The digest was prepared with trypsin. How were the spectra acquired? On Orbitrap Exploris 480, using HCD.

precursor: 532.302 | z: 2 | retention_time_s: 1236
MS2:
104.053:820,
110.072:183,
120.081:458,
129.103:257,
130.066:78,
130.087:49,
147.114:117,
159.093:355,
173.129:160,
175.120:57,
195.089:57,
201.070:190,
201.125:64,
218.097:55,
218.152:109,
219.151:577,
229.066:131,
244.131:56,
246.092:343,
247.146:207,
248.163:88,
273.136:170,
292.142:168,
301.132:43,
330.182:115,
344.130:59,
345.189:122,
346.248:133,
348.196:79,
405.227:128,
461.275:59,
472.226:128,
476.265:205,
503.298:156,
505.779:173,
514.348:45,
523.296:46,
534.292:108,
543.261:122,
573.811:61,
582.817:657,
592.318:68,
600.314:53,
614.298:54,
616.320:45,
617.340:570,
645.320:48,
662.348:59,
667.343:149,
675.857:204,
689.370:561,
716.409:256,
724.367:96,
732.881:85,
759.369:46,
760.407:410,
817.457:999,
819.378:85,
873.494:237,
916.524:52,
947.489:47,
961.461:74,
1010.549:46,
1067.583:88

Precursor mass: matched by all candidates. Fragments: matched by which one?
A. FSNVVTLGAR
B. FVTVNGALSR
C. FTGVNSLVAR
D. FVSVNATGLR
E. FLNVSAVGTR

FVTVNGALSR (B). Per candidate, the matched b and y ions number 2 for A, 9 for B, 2 for C, 4 for D and 3 for E.

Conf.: high
Identified fragments: 120.081: imm(F); 175.120: y1; 219.151: a2; 247.146: b2; 330.182: b3-H2O; 348.196: b3; 503.298: y5; 523.296: prec-H2O(2+); 600.314: b6-H2O; 617.340: y6; 689.370: b7; 716.409: y7; 817.457: y8; 916.524: y9
Likely also present: MNWPGHLAPMDKAK (3+), giving 147.114: y1; 218.152: y2; 246.092: b2; 346.248: y3; 461.275: y4; 592.318: y5; 760.407: y7; 873.494: y8; 1010.549: y9